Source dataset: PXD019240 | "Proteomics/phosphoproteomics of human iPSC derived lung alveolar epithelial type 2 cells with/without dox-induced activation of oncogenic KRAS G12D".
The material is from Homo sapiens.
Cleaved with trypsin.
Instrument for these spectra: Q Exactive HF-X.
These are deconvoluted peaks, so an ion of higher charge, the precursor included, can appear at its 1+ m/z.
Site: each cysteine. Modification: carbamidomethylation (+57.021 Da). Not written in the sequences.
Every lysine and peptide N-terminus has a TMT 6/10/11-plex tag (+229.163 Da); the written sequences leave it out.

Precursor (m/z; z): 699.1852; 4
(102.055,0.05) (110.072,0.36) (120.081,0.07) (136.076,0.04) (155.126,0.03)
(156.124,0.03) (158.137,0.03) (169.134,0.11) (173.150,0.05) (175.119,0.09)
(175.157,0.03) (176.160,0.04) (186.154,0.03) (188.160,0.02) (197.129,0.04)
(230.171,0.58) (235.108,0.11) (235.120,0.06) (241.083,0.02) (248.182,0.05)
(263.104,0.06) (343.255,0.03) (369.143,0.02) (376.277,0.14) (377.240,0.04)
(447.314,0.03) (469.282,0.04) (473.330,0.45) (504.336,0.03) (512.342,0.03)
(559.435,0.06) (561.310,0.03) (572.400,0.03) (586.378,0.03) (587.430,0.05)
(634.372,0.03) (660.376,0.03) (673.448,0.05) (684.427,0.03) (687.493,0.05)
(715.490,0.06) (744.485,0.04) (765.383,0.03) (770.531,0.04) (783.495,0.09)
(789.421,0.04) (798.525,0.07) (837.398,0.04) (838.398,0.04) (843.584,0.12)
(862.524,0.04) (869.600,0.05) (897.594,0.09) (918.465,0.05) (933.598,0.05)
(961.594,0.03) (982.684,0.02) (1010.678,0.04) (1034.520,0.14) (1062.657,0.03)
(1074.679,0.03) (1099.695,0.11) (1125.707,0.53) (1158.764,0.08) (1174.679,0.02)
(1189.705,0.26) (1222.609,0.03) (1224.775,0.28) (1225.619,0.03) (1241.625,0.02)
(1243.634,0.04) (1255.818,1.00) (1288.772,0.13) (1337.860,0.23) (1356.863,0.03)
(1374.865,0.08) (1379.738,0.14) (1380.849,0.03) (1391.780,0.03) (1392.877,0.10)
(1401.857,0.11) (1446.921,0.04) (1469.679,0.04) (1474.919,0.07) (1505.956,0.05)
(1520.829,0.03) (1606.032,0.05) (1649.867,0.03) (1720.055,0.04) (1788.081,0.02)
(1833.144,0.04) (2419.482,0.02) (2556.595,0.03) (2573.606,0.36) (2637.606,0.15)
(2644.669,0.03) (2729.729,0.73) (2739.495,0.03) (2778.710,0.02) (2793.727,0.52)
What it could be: {"KQM[Oxidation]VIDVLHPGKATVPK": "99%"}
Chemical formula: C116[13C]16H225N27[15N]4O31S | Theoretical neutral mass: 2792.7122 Da | Residues the ladder does not order: G11-K12
Peaks accounted for: 110.072: imm(H); 230.171: tag ion; 376.277: y1; 473.330: y2; 512.342: internal PGK; 559.435: a1; 572.400: y3; 587.430: b1; 673.448: y4; 684.427: internal PGKAT; 687.493: a2; 715.490: b2; 744.485: y5; 783.495: internal PGKATV; 798.525: b3-CH4SO; 862.524: b3; 897.594: b4-CH4SO; 933.598: a4; 961.594: b4; 1010.678: b5-CH4SO; 1074.679: b5; 1125.707: b6-CH4SO; 1158.764: y7; 1189.705: b6; 1224.775: b7-CH4SO; 1255.818: y8; 1288.772: b7; 1337.860: b8-CH4SO; 1374.865: y9-H2O; 1392.877: y9; 1401.857: b8; 1474.919: b9-CH4SO; 1505.956: y10; 1720.055: y12; 1833.144: y13; 2793.727: precursor